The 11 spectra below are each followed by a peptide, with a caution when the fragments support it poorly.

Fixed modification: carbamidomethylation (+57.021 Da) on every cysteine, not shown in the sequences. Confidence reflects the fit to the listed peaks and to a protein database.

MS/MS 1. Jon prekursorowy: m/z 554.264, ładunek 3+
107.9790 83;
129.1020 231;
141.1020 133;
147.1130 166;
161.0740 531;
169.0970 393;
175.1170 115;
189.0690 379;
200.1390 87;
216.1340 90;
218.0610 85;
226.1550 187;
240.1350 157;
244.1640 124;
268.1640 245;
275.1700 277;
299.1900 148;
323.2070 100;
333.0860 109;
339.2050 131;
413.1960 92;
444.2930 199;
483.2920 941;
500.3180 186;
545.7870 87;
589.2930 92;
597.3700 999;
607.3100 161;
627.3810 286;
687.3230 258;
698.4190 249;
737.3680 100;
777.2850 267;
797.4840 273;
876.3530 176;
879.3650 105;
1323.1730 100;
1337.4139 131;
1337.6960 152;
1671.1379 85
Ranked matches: {"GMVCGDSKNDPPKGAK": "very likely"}
Calculated mass: 1659.7709 Da
Fragment assignments:
147.1130	y1
275.1700	y3
500.3180	y5
597.3700	y6
299.1900	y6²⁺
607.3100	y12²⁺
687.3230	y13²⁺
189.0690	b2
129.1020	y1-H2O
200.1390	y2-H2O
483.2920	y5-NH3
161.0740	a2
216.1340	internal-SK
218.0610	internal-CG
226.1550	internal-PK
323.2070	internal-PPK
333.0860	internal-CGD

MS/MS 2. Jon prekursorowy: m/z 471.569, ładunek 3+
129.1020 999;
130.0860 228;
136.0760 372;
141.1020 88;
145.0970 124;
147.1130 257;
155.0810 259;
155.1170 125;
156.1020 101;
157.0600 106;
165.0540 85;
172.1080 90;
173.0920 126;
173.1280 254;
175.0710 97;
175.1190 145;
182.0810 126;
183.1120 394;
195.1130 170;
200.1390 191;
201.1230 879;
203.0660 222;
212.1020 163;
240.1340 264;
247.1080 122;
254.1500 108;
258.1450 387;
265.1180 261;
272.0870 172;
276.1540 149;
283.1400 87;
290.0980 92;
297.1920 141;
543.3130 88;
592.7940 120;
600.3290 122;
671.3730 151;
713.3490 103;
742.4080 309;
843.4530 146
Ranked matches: {"DLKSDSAKEYEK": "very likely"}
Calculated mass: 1411.6831 Da
Fragment assignments:
147.1130	y1
276.1540	y2
592.7940	y10²⁺
129.1020	y1-H2O
130.0860	y1-NH3
258.1450	y2-H2O
201.1230	a2
272.0870	internal-SDS-H2O
290.0980	internal-SDS
136.0760	imm Y

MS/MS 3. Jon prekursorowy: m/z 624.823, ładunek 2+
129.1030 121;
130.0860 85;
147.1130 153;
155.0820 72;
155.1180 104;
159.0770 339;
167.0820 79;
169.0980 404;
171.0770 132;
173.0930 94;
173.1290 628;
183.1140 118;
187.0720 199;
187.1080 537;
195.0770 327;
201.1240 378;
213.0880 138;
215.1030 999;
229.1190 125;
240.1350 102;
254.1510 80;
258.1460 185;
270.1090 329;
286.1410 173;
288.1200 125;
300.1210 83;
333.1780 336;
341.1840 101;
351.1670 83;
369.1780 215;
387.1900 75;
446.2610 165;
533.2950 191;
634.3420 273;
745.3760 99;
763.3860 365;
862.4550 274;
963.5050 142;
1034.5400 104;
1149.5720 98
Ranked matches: {"VDATVETSLGEK": "near certain"}
Calculated mass: 1247.6245 Da
Fragment assignments:
147.1130	y1
333.1780	y3
446.2610	y4
533.2950	y5
634.3420	y6
763.3860	y7
862.4550	y8
963.5050	y9
1034.5400	y10
1149.5720	y11
215.1030	b2
286.1410	b3
387.1900	b4
129.1030	y1-H2O
130.0860	y1-NH3
745.3760	y7-H2O
369.1780	b4-H2O
187.1080	a2
258.1460	a3
155.0820	internal-AT-H2O
159.0770	internal-DA-CO
173.0930	internal-AT
173.1290	internal-TV-CO
183.1140	internal-TV-H2O
187.0720	internal-DA
201.1240	internal-TV
229.1190	internal-VE
270.1090	internal-DAT-H2O
288.1200	internal-DAT

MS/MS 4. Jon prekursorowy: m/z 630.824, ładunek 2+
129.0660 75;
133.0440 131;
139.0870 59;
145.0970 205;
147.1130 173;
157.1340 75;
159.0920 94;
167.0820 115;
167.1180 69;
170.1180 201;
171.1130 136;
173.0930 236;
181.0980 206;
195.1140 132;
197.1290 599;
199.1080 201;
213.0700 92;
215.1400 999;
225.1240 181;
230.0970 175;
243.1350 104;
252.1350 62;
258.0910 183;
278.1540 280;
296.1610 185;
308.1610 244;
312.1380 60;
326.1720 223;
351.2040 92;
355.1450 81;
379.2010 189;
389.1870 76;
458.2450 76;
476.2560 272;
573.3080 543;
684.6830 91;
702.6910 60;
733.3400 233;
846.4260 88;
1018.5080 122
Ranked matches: {"EITALCPPTMK": "near certain"}
Calculated mass: 1259.6254 Da
Fragment assignments:
147.1130	y1
278.1540	y2
379.2010	y3
476.2560	y4
573.3080	y5
733.3400	y6
846.4260	y7
1018.5080	y9
243.1350	b2
458.2450	y4-H2O
225.1240	b2-H2O
326.1720	b3-H2O
215.1400	a2
145.0970	internal-TA-CO
167.1180	internal-PP-CO
171.1130	internal-PT-CO
173.0930	internal-TA
181.0980	internal-PT-H2O
195.1140	internal-PP
199.1080	internal-PT
230.0970	internal-CP-CO
258.0910	internal-CP
296.1610	internal-PPT
355.1450	internal-CPP
133.0440	imm C(cam)

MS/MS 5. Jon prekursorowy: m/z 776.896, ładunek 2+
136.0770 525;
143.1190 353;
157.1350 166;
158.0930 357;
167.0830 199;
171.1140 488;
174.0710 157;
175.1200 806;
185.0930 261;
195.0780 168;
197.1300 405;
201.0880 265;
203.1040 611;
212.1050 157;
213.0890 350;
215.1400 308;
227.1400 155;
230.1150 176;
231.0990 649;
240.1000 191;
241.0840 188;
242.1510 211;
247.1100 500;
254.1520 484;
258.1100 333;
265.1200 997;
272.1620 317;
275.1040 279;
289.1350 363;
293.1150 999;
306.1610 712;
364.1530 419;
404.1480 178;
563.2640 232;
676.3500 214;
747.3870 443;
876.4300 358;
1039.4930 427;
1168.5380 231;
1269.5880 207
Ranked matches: {"LGLTEYEAIQEMR": "near certain"}
Calculated mass: 1551.7603 Da
Fragment assignments:
175.1200	y1
306.1610	y2
563.2640	y4
676.3500	y5
747.3870	y6
876.4300	y7
1039.4930	y8
1168.5380	y9
1269.5880	y10
171.1140	b2
158.0930	y1-NH3
289.1350	y2-NH3
143.1190	a2
254.1520	internal-GLT-H2O
272.1620	internal-GLT
364.1530	internal-YEA
136.0770	imm Y

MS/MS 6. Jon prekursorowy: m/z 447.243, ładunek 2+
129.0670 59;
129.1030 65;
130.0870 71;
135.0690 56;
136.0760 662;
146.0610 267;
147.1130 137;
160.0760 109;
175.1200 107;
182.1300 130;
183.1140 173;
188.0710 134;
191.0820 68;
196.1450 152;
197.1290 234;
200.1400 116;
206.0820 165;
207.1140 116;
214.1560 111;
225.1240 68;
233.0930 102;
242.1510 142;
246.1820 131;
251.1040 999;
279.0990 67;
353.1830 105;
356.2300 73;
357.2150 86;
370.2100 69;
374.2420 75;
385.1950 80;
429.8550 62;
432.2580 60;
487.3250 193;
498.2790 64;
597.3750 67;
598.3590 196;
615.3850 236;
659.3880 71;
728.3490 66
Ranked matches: {"DYQIQVK": "likely", "DYQLQVK": "long shot"}
Fragment assignments (best match):
147.1130	y1
246.1820	y2
374.2420	y3
487.3250	y4
615.3850	y5
279.0990	b2
129.1030	y1-H2O
130.0870	y1-NH3
356.2300	y3-H2O
357.2150	y3-NH3
598.3590	y5-NH3
251.1040	a2
214.1560	internal-QI-CO
242.1510	internal-QI
370.2100	internal-QIQ
136.0760	imm Y

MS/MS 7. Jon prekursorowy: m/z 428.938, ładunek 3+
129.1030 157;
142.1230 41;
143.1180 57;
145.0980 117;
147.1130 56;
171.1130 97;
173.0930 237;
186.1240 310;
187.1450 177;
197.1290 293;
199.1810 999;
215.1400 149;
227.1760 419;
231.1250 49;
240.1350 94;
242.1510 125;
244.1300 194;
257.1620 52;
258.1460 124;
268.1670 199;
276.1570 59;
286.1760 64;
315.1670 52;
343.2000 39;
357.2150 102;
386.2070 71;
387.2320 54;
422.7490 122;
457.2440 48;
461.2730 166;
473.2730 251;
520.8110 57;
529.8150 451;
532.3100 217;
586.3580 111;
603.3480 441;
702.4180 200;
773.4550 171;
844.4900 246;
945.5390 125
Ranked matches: {"LLLTAAVAAGKEK": "near certain"}
Calculated mass: 1283.7813 Da
Fragment assignments:
147.1130	y1
276.1570	y2
461.2730	y4
532.3100	y5
603.3480	y6
702.4180	y7
773.4550	y8
387.2320	y8²⁺
844.4900	y9
422.7490	y9²⁺
945.5390	y10
473.2730	y10²⁺
529.8150	y11²⁺
586.3580	y12²⁺
227.1760	b2
129.1030	y1-H2O
258.1460	y2-H2O
343.2000	y7-NH3²⁺
520.8110	y11-H2O²⁺
199.1810	a2
143.1180	internal-AV-CO
145.0980	internal-TA-CO
171.1130	internal-AV
173.0930	internal-TA
186.1240	internal-GK
187.1450	internal-LT-CO
197.1290	internal-LT-H2O
215.1400	internal-LT
242.1510	internal-AAV
244.1300	internal-TAA
257.1620	internal-AGK
268.1670	internal-LTA-H2O
286.1760	internal-LTA
315.1670	internal-GKE
357.2150	internal-LTAA
386.2070	internal-AGKE

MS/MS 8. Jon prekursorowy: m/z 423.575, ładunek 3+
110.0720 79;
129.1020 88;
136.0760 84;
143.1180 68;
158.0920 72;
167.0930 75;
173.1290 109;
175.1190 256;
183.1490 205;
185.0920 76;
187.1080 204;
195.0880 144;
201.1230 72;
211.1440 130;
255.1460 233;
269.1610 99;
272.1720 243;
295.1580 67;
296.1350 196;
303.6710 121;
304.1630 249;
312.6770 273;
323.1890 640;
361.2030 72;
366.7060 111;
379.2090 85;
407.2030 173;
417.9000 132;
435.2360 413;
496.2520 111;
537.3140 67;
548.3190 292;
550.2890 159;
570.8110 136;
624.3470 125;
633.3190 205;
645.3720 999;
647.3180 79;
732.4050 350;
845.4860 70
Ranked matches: {"KTGHISPLYPR": "near certain"}
Calculated mass: 1267.7037 Da
Fragment assignments:
175.1190	y1
272.1720	y2
435.2360	y3
548.3190	y4
645.3720	y5
323.1890	y5²⁺
732.4050	y6
366.7060	y6²⁺
845.4860	y7
570.8110	y10²⁺
537.3140	b5
269.1610	b5²⁺
624.3470	b6
312.6770	b6²⁺
361.2030	b7²⁺
158.0920	y1-NH3
255.1460	y2-NH3
407.2030	b4-NH3
303.6710	b6-H2O²⁺
304.1630	b6-NH3²⁺
417.9000	precursor-NH3³⁺
167.0930	internal-GH-CO
173.1290	internal-IS-CO
183.1490	internal-PL-CO
185.0920	internal-SP
195.0880	internal-GH
201.1230	internal-IS
211.1440	internal-PL
296.1350	internal-TGH
110.0720	imm H
136.0760	imm Y

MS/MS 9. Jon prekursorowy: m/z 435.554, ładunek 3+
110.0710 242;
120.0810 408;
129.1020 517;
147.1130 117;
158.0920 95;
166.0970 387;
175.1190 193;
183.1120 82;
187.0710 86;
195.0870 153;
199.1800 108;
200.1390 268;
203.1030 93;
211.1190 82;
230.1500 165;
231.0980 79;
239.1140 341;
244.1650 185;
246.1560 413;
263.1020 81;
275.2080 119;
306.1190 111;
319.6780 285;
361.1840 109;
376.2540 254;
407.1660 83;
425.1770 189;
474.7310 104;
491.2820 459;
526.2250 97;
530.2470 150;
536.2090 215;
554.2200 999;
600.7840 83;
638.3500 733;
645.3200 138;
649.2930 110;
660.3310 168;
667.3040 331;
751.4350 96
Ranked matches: {"HTEGEIFDTKK": "near certain"}
Calculated mass: 1303.6408 Da
Fragment assignments:
147.1130	y1
275.2080	y2
376.2540	y3
491.2820	y4
638.3500	y5
319.6780	y5²⁺
751.4350	y6
239.1140	b2
425.1770	b4
554.2200	b5
667.3040	b6
129.1020	y1-H2O
407.1660	b4-H2O
536.2090	b5-H2O
649.2930	b6-H2O
211.1190	a2
526.2250	a5
187.0710	internal-EG
203.1030	internal-TE-CO
230.1500	internal-TK
231.0980	internal-TE
263.1020	internal-FD
110.0710	imm H
120.0810	imm F

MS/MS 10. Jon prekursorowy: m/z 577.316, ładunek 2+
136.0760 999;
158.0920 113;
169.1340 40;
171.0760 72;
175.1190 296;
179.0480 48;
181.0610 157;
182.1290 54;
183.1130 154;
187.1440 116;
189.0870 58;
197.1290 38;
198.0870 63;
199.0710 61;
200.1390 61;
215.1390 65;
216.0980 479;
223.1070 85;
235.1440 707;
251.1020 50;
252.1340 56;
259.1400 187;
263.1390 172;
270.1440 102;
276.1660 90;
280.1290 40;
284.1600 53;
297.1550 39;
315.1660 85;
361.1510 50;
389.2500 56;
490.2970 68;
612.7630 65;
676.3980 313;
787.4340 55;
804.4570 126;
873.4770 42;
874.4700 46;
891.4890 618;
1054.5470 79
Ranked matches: {"VYSQVSTITR": "near certain"}
Calculated mass: 1152.6139 Da
Fragment assignments:
175.1190	y1
276.1660	y2
389.2500	y3
490.2970	y4
676.3980	y6
804.4570	y7
891.4890	y8
1054.5470	y9
263.1390	b2
158.0920	y1-NH3
259.1400	y2-NH3
787.4340	y7-NH3
873.4770	y8-H2O
874.4700	y8-NH3
235.1440	a2
171.0760	internal-ST-H2O
187.1440	internal-TI-CO
189.0870	internal-ST
197.1290	internal-TI-H2O
198.0870	internal-SQ-H2O
215.1390	internal-TI
216.0980	internal-SQ
223.1070	internal-YS-CO
251.1020	internal-YS
297.1550	internal-SQV-H2O
315.1660	internal-SQV
136.0760	imm Y

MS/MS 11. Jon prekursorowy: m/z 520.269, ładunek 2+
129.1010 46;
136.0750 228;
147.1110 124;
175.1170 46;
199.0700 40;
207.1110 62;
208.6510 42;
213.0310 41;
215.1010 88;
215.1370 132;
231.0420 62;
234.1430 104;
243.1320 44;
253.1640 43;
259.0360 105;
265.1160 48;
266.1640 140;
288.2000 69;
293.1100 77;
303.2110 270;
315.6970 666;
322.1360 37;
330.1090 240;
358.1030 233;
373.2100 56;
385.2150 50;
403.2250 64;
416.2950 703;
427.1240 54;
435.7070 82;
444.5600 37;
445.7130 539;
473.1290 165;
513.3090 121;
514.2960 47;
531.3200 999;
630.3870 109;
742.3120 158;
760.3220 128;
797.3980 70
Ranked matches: {"IESAYEISK": "very likely"}
Calculated mass: 1038.5233 Da
Fragment assignments:
147.1110	y1
234.1430	y2
797.3980	y7
243.1320	b2
129.1010	y1-H2O
215.1370	a2
136.0750	imm Y

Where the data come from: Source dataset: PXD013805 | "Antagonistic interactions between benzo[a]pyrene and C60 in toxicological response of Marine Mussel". This one is from Mytilus galloprovincialis. Marine mussels were exposed for 3 days to benzo[a]pyrene, fullerene (nC60) or mixtures of benzo[a]pyrene with 1 mg/L nC60, against a DMSO vehicle control, to study the interaction of the two contaminants. Label-free shotgun proteomics of digestive gland tissue (3 pooled mussels per replicate) was used alongside DNA damage biomarkers and chemical uptake measurements. The enzyme used for digestion was trypsin. Measurements were performed with LTQ Orbitrap Velos as the instrument.